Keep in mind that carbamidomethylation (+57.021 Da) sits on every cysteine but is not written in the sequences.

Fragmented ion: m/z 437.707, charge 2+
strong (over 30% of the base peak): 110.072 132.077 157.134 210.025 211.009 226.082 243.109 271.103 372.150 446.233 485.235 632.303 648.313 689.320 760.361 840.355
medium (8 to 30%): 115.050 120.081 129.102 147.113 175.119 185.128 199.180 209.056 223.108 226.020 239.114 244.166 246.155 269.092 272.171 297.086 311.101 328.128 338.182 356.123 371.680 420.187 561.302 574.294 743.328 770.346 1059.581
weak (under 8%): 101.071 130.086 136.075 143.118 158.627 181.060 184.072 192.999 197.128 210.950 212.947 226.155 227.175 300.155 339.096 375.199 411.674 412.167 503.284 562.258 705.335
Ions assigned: 271.103 = y2 +HD; 372.150 = y3 +T; 485.235 = y4 +I; 632.303 = y5 +F; 760.361 = y6 +Q; 243.109 = b2 +NQ; 743.328 = y6-NH3; 371.680 = y6-H2O²⁺; 226.082 = b2-NH3; 101.071 = imm(Q); 110.072 = imm(H); 120.081 = imm(F)
Putative peptide: NQFITHD
P(correct): 0.99
Runners-up: nothing close
Mods: none | Explained intensity: 36% | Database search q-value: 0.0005 | Precursor neutral mass: 873.399 Da | Residues whose order the peaks leave open: H6-D7

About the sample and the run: The origin of the sample is Homo sapiens. The study identifies interaction partners of the ER protein PDZD8 and of Protrudin (ZFYVE27) to characterise an ER–late endosome membrane contact site. Endogenous proteins were immunoprecipitated from crosslinked HCT116 cells with anti-PDZD8 or anti-Protrudin antibodies, or without antibody as control, in three biological replicates each, and analysed by label-free mass spectrometry. DSP-crosslinked HCT116 lysates; antibody pull-down on protein G magnetic beads, on-column trypsin digestion, C18 StageTips; 50 cm PepMap column, 140 min gradient, Q Exactive Plus, data-dependent top-10 HCD; MaxQuant/Andromeda peak lists. Experimental condition: strain: HCT116; material: cells; treatment: DSP crosslinking; extract: immunoprecipitation, on-bead tryptic digest. Peptides were produced with trypsin as the protease. The mass spectrometer was Q Exactive Plus. Fragments with a clear isotope pattern were recalculated as singly charged ions.